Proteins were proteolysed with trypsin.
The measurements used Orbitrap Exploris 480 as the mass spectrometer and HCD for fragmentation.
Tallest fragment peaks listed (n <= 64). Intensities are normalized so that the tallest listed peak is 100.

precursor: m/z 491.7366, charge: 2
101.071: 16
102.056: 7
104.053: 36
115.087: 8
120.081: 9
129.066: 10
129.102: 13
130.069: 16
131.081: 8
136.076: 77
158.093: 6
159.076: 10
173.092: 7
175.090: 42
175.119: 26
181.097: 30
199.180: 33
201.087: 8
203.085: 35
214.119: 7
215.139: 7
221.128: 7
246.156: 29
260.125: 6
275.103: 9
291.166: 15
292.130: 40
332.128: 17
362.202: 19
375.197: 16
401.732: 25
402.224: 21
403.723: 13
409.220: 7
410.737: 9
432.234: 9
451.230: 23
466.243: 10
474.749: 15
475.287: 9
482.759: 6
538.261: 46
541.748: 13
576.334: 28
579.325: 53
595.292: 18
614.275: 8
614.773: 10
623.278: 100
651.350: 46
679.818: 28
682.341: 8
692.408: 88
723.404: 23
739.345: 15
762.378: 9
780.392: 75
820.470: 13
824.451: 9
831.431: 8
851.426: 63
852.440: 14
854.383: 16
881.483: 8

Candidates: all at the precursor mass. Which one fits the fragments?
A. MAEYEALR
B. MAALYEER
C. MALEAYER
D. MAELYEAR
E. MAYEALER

D, sequence MAELYEAR.

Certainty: very high, 99%
Peak labels: 102.06 imm E | 104.05 imm M | 136.08 imm Y | 158.09 y1-NH3 | 175.09 a2 | 175.12 y1 | 203.09 b2 | 246.16 y2 | 332.13 b3 | 375.20 y3 | 538.26 y4 | 651.35 y5 | 762.38 y6-H2O | 780.39 y6 | 851.43 y7